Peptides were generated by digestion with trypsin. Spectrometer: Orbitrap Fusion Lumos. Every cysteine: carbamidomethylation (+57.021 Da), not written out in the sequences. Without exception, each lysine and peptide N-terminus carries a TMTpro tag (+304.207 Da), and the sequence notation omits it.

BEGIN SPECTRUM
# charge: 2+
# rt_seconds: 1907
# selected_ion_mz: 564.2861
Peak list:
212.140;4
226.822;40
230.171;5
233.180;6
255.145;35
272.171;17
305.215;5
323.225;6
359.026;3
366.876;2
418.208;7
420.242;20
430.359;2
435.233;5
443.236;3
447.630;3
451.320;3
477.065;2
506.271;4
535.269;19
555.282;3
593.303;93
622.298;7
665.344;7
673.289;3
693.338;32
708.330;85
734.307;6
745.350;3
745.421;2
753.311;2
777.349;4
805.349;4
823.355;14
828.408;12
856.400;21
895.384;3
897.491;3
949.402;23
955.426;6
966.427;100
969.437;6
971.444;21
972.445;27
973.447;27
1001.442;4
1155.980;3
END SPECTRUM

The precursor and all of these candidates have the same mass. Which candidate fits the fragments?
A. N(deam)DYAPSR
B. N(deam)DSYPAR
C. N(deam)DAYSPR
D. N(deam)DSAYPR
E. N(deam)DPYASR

Which one? D, N(deam)DSAYPR. b and y ion matches: 4 for A, 6 for B, 6 for C, 10 for D and 4 for E.

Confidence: 0.99
Annotated peaks: 272.171 (y2+) | 435.233 (y3+) | 506.271 (y4+) | 593.303 (y5+) | 708.330 (y6+) | 420.242 (b1+) | 535.269 (b2+) | 622.298 (b3+) | 693.338 (b4+) | 856.400 (b5+) | 255.145 (y2-NH3+) | 418.208 (y3-NH3+) | 665.344 (a4+) | 828.408 (a5+) | 555.282 (parent-H2O++) | 305.215 (whole tag)